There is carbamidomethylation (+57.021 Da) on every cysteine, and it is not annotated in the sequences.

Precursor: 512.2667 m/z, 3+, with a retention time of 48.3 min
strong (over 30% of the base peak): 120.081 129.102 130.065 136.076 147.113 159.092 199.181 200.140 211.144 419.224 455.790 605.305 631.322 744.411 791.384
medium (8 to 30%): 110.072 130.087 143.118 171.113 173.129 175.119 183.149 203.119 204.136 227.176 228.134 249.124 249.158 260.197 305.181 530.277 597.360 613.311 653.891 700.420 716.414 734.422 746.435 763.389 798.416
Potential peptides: {"MRLETIWWNTGK": "99%"}
Elemental formula: C70H107N19O18S | Calculated monoisotopic mass: 1533.7762 Da | Matched intensity: 44% | Backbone bonds with an ion: 8 of 11 | Observed mass: 1533.778 Da | Residues the ladder does not order: M1-E4
Assigned peaks: 129.102 = y1-H2O; 130.087 = y1-NH3; 147.113 = y1; 159.092 = Imm-W; 204.136 = y2; 305.181 = y3; 419.224 = y4; 530.277 = b4; 605.305 = y5; 613.311 = b5-H2O; 631.322 = b5; 716.414 = a6; 744.411 = b6; 791.384 = y6

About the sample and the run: Taxonomy: Psylliodes chrysocephalus. Sample details: material: whole body, adult females (pool of 4). The proteins were cleaved with trypsin. MS instrument: Q Exactive | fragmentation: HCD.